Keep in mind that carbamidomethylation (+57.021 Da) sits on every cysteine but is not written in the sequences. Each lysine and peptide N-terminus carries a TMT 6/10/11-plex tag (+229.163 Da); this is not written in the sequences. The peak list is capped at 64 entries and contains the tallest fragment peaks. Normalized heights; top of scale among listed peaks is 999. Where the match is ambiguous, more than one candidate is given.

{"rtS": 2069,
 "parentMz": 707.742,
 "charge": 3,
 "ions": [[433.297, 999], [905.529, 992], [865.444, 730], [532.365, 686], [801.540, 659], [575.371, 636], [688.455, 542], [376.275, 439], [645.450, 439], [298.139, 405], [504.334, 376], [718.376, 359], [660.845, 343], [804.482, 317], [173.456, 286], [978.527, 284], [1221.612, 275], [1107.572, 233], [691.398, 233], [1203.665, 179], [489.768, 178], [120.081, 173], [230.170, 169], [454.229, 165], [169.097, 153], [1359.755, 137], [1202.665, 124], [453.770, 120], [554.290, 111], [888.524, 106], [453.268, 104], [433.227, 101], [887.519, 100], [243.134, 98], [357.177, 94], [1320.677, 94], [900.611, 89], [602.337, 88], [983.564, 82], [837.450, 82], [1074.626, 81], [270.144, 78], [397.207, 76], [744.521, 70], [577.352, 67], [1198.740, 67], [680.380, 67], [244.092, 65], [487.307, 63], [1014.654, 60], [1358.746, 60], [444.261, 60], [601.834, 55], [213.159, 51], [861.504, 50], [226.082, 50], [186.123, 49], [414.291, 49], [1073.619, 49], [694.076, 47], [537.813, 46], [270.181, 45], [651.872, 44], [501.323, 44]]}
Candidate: LASCGFLENVILAQK
ID confidence: 99%
Molecular formula: C90[13C]8H163N21[15N]2O26S; Calculated mass: 2120.2069 Da; Explained intensity: 41%; Taxon: Homo sapiens; Precursor neutral mass: 2120.204 Da
Peak labels: 120.081 [immonium F], 230.170 [tag ion], 357.177 [int(LEN)], 376.275 [y1], 414.291 [b2], 487.307 [y2-NH3], 501.323 [b3], 504.334 [y2], 575.371 [y3], 688.455 [y4], 718.376 [b5], 801.540 [y5], 837.450 [a6], 865.444 [b6], 900.611 [y6], 978.527 [b7], 1014.654 [y7], 1107.572 [b8], 1221.612 [b9], 1320.677 [b10]

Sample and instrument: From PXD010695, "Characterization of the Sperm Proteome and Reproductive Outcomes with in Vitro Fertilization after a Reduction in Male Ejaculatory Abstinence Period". Organism(s): Homo sapiens. Sample conditions: material: sperm from semen; clinical group: normal. Proteins were subjected to digestion with trypsin. Setup: Orbitrap Fusion, HCD.